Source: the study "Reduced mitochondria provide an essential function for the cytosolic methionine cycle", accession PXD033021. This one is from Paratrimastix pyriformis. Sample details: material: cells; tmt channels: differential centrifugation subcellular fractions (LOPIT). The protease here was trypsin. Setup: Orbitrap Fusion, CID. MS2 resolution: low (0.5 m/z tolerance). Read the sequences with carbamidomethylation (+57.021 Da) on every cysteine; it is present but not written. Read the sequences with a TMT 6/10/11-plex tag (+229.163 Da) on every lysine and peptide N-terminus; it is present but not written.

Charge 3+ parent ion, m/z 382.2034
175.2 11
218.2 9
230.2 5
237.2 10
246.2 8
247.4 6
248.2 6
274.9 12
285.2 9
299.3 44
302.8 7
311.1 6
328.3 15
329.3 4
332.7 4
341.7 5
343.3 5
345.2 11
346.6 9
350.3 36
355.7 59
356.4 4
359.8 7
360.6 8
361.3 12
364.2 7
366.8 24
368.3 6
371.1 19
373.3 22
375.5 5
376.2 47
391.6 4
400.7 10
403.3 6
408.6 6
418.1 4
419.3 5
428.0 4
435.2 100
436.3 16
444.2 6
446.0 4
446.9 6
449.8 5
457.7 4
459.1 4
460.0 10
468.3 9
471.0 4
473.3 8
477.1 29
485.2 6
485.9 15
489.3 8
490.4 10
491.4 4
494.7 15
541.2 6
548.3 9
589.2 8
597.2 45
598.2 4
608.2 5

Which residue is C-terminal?
Arginine (R)

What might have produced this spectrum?
DDHIPYR
Match probability: 98%
Other contenders: none in contention

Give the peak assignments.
[(435.2, "y3"), (355.7, "b4^2"), (376.2, "parent-18^3"), (597.2, "b3"), (299.3, "b3^2"), (436.3, "y3 iso1"), (485.9, "b6^2"), (274.9, "y4^2"), (345.2, "b1"), (175.2, "y1"), (400.7, "y6^2"), (548.3, "y4"), (218.2, "y3^2"), (343.3, "y5^2"), (598.2, "b3 iso1")]